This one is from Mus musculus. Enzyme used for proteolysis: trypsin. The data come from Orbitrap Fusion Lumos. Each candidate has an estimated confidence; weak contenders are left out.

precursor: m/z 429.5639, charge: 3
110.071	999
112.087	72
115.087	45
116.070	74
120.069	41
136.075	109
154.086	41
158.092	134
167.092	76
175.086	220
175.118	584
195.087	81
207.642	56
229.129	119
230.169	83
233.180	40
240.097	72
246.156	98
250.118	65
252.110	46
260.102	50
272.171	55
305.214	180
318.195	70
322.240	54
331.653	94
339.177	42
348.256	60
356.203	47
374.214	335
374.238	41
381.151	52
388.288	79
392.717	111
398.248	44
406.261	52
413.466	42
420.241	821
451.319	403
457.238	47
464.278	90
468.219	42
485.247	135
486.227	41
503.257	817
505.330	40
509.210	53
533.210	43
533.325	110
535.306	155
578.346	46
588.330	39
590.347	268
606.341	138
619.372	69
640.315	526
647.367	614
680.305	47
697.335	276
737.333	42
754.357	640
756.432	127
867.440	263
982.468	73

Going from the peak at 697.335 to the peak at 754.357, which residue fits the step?
It works out to 57.022, which fits glycine (G) (residue mass 57.021).

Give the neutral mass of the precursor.
From (m/z − 1.00728) × 3 we get 1285.670 Da.

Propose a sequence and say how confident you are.
  (tmtpro)-DLGGHEQAR: confident

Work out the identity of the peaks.
110.071 is H immonium; 112.087 is R-NH3 immonium; 158.092 is y1-NH3; 167.092 is internal GH-CO; 175.118 is y1; 195.087 is internal GH; 229.129 is y2-NH3; 246.156 is y2; 252.110 is internal GGH; 305.214 is intact tag; 356.203 is y3-H2O; 374.214 is y3; 381.151 is internal GGHE; 392.717 is b5++; 420.241 is b1; 457.238 is b6++; 485.247 is y4-H2O; 486.227 is y4-NH3; 503.257 is y4; 505.330 is a2; 533.325 is b2; 590.347 is b3; 619.372 is a4; 640.315 is y5; 647.367 is b4; 680.305 is y6-NH3; 697.335 is y6; 737.333 is y7-NH3; 754.357 is y7; 867.440 is y8

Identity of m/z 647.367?
Peak at m/z 647.367, assigned b4: the first 4 residues (DLGG), charge 1+.